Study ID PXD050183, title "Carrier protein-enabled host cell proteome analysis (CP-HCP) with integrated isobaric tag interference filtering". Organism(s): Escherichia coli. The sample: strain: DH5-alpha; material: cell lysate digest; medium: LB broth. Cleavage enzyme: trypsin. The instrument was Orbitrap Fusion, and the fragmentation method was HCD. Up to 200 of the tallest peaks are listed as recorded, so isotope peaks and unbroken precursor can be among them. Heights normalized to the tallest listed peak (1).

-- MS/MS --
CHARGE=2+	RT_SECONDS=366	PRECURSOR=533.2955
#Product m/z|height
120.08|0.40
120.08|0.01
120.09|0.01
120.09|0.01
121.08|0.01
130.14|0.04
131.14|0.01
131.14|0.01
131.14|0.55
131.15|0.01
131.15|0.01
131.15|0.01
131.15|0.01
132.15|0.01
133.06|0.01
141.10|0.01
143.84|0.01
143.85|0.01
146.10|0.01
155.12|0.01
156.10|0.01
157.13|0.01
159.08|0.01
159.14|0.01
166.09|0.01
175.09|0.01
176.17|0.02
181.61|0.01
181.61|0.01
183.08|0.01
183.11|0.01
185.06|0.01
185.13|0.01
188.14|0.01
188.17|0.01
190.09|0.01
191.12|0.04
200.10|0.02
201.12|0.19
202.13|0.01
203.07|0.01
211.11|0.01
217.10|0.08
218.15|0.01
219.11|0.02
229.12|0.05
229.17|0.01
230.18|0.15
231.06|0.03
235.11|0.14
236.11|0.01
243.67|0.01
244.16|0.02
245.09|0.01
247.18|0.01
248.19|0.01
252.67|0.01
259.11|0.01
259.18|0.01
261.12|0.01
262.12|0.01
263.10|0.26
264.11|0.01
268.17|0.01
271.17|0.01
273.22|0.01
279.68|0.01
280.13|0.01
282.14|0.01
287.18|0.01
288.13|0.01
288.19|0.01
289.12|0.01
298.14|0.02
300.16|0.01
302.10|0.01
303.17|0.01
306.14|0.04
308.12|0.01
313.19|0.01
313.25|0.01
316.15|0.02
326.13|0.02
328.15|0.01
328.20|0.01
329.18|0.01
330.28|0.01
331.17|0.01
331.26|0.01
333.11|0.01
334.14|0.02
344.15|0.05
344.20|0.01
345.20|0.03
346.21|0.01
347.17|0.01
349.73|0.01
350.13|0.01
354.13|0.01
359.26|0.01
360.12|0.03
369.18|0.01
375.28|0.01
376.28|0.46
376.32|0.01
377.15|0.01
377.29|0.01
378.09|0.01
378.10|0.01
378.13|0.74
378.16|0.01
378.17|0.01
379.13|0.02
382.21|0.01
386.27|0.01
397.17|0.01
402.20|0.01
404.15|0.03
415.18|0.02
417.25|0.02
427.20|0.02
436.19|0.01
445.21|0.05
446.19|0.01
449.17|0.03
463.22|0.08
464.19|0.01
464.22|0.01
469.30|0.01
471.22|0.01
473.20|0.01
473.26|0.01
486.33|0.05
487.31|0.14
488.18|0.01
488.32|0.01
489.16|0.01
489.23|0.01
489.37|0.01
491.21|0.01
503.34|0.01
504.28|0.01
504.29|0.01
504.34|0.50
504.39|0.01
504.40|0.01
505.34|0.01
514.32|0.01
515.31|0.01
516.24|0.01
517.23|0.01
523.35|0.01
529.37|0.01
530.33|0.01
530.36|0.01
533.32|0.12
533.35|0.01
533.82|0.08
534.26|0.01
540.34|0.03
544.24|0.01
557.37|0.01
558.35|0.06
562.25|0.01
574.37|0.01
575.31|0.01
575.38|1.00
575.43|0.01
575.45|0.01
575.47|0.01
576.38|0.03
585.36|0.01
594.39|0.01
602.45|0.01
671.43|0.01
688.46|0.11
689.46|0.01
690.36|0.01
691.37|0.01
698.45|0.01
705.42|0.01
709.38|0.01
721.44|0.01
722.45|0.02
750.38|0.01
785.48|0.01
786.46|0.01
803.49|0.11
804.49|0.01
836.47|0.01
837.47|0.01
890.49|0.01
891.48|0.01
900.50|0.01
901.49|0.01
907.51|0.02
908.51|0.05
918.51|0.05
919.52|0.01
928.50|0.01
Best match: FDDIAQK[TMT6plex]
Match probability: 0.99
PTMs: a TMT 6/10/11-plex tag on K7
Calculated mass: 1064.5705 Da
Precursor error: +5.6 ppm
Share of listed intensity explained: 77%
Cleavages seen: 6 of 6
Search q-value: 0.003
Source protein: D-tagatose-1,6-bisphosphate aldolase subunit GatY (gatY, Q8X4R2)
Location: 87-93
Protein's organism: Escherichia coli
Observed mass: 1064.576 Da
Order not fixed by the main ion series: none
Marked peaks: 575.38 = y3+ | 378.13 = b3+ | 131.14 = tag reporter | 504.34 = y2+ | 376.28 = y1+ | 120.08 = imm(F) | 263.10 = b2+ | 201.12 = int. DI-CO | 235.11 = a2+ | 487.31 = y2-NH3+ | 803.49 = y5+ | 688.46 = y4+ | 463.22 = a4+ | 558.35 = y3-NH3+ | 918.51 = y6+ | 229.12 = int. DI | 344.15 = int. DDI | 486.33 = y2-H2O+ | 130.14 = tag reporter | 231.06 = int. DD | 360.12 = b3-H2O+ | 379.13 = b3+ iso1 | 415.18 = int. DDIA | 200.10 = int. AQ | 300.16 = int. DIA | 185.13 = int. IA | 557.37 = y3-H2O+ | 491.21 = b4+ | 505.34 = y2+ iso1 | 359.26 = y1-NH3+ | 131.15 = tag reporter | 157.13 = int. IA-CO | 786.46 = y5-NH3+ | 671.43 = y4-NH3+ | 534.26 = a5+ | 377.29 = y1+ iso1 | 264.11 = b2+ iso1 | 562.25 = b5+ | 203.07 = int. DD-CO | 131.15 = tag reporter | 544.24 = b5-H2O+ | 131.15 = tag reporter | 245.09 = b2-H2O+ | 689.46 = y4+ iso1 | 900.50 = y6-H2O+ | 804.49 = y5+ iso1 | 901.49 = y6-NH3+ | 785.48 = y5-H2O+ | 488.32 = y2-NH3+ iso1 | 202.13 = int. DI-CO iso1 | 473.20 = b4-H2O+ | 350.13 = a3+ | 131.14 = tag reporter | 236.11 = a2+ iso1 | 131.14 = tag reporter | 313.19 = int. IAQ | 464.22 = a4+ iso1 | 919.52 = y6+ iso1